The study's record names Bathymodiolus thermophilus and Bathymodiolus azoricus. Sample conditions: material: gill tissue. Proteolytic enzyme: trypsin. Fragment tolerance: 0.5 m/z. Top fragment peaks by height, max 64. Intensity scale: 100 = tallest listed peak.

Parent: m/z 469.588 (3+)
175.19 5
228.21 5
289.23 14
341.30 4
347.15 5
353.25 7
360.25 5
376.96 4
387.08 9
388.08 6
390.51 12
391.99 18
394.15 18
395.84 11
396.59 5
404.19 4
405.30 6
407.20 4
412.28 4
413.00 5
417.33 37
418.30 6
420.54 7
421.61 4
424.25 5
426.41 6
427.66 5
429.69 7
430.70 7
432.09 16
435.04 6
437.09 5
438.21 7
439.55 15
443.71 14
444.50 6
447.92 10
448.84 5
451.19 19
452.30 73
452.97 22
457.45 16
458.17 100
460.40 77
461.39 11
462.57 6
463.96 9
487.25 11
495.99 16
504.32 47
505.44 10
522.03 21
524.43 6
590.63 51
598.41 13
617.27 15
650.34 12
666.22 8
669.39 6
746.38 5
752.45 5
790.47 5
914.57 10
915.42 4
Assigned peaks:
* 175.19 = y1 +R
* 360.25 = y3 +GQ
* 417.33 = y4 +G
* 504.32 = y5 +S
* 746.38 = y7 +EL
* 914.57 = y9 +PA
* 458.17 = y9^2+
* 522.03 = y10^2+ +K
* 590.63 = y11^2+ +H
* 394.15 = y11^3+
* 432.09 = y12^3+ +N
* 228.21 = b2 +LN
* 790.47 = b7
* 395.84 = b7^2+
* 452.30 = b8^2+ +L
* 495.99 = b9^2+ +S
* 524.43 = b10^2+ +G
* 617.27 = y6 or b12^2+
* 463.96 = prec-18^3+
* 418.30 = y4 iso1
* 505.44 = y5 iso1
* 915.42 = y9 iso1
Potential peptides:
  LNHKPAELSGGQR: 0.99
Elemental formula: C59H99N21O19
Calculated monoisotopic mass: 1405.7426 Da
Matched intensity: 53%
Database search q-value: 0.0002
Residues the ladder does not order: P5-A6, G11-Q12